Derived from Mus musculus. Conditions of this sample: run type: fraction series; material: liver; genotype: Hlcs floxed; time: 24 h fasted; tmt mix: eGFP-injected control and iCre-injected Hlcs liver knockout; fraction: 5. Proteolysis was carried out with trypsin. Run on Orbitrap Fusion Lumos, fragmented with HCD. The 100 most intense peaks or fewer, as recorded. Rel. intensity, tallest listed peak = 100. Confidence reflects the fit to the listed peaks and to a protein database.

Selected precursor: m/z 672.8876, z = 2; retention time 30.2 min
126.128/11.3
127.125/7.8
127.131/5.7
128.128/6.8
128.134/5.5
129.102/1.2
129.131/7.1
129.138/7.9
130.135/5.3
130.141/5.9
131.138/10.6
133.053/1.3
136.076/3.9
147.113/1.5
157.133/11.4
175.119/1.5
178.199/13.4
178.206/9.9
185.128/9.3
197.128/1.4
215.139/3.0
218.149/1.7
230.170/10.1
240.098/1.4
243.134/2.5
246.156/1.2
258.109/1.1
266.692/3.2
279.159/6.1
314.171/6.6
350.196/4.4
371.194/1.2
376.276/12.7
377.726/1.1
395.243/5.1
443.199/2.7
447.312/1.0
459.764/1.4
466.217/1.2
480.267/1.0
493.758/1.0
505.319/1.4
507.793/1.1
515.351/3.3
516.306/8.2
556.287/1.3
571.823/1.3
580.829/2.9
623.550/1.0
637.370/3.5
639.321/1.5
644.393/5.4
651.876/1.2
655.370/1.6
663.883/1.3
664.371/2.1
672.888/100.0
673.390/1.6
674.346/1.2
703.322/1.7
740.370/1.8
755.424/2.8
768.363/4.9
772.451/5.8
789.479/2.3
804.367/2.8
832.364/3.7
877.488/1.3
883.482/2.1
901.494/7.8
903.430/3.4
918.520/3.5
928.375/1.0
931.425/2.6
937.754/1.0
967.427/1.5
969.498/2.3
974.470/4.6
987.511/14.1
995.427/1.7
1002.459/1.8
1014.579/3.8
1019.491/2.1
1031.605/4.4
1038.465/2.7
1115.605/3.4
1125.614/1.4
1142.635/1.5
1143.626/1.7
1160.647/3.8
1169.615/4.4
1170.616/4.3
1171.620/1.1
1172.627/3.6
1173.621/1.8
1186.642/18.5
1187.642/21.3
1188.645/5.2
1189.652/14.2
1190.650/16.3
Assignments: 376.276 y1 +K[+229.1629], 789.479 y4 +QER, 395.243 y4²⁺, 918.520 y5 +E, 459.764 y5²⁺, 1031.605 y6 +L, 516.306 y6²⁺, 1160.647 y7 +E, 580.829 y7²⁺, 637.370 y8²⁺ +L, 185.128 b2 +AL, 314.171 b3 +E, 969.498 b8, 515.351 y2-NH3, 644.393 y3-NH3, 772.451 y4-NH3, 901.494 y5-NH3, 1014.579 y6-NH3, 507.793 y6-NH3²⁺, 1142.635 y7-H2O, 1143.626 y7-NH3, 571.823 y7-H2O²⁺, 157.133 a2, 663.883 p-H2O²⁺, 664.371 p-NH3²⁺, 672.888 p²⁺, 371.194 int LEQ, 230.170 whole tag, 126.128 reporter ion, 127.125 reporter ion, 127.131 reporter ion, 128.128 reporter ion, 128.134 reporter ion, 129.131 reporter ion, 129.138 reporter ion, 130.135 reporter ion, 130.141 reporter ion, 131.138 reporter ion, 673.390 p²⁺ iso1
Likeliest peptide: ALELEQERK[+229.1629] 99%
Matched intensity: 57%
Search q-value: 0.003
Protein match: Moesin (Msn, P26041)
Order taken from the database: Q6-R8